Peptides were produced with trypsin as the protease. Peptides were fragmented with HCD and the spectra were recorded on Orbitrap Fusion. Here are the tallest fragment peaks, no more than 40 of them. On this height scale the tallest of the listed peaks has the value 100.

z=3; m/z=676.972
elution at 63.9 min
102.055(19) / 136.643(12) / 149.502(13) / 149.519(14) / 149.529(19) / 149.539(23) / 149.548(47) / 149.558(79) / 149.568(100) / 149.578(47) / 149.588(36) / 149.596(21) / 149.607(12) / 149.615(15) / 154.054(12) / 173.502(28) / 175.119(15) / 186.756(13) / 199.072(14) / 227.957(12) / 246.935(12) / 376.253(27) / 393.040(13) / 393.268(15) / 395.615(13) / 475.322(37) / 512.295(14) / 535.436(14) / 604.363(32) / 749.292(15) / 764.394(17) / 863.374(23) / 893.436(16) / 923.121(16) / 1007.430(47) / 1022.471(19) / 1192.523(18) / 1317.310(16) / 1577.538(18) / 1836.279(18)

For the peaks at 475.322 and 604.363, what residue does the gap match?
The gap equals 129.041 and corresponds to glutamate (E), which has a residue mass of 129.043.

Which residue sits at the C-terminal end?
Arginine, symbol R.

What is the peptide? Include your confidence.
[+304.2071]-AVEC[+57.0215]EEGSEDDESLR
Est. probability: 99%

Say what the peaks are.
immonium E = 102.055, y1+ = 175.119, b1+ = 376.253, b2+ = 475.322, b3+ = 604.363, b4+ = 764.394, y7+ = 863.374, b5+ = 893.436, y9+ = 1007.430, b6+ = 1022.471

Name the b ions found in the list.
b1, b2, b3, b4, b5 and b6.

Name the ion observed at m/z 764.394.
m/z 764.394 is assigned as b4+, that is, the first 4 residues (AVEC), charge 1+.

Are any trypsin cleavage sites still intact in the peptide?
None.